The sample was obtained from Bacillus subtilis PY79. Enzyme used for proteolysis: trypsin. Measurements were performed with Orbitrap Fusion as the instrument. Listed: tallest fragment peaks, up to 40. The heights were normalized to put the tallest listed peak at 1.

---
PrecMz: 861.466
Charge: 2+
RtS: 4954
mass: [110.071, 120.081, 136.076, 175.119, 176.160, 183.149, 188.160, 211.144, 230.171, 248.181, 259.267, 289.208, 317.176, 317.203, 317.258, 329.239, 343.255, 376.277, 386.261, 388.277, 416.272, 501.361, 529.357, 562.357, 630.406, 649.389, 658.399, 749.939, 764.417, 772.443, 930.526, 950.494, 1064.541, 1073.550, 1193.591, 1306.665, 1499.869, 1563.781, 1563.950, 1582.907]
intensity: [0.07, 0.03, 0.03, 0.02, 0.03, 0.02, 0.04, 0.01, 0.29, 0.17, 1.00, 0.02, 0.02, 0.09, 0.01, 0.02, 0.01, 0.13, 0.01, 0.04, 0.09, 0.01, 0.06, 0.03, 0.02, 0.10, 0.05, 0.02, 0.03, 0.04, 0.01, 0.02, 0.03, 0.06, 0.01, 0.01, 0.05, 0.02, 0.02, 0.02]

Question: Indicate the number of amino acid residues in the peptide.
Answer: Number of residues: 10.

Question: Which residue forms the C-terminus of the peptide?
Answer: Residue: lysine (K).

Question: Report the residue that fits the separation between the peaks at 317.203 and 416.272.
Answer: The residue mass of valine (V) is 99.068, which matches the gap of 99.069.

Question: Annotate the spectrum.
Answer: 376.28 -> y1, 562.36 -> y2, 649.39 -> y3, 764.42 -> y4, 950.49 -> y5, 1064.54 -> y6, 1193.59 -> y7, 1306.67 -> y8, 317.20 -> b1, 416.27 -> b2, 529.36 -> b3, 658.40 -> b4, 772.44 -> b5, 1073.55 -> b7, 289.21 -> a1, 388.28 -> a2, 501.36 -> a3, 630.41 -> a4, 230.17 -> intact tag

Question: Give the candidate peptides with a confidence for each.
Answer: [TMT6plex]-SVLENWDSWK[TMT6plex] (0.99)

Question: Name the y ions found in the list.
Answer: y1, y2, y3, y4, y5, y6, y7 and y8.

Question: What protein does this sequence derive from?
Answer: Uncharacterized protein YmfJ (ymfJ, O31768), residues 2 to 11.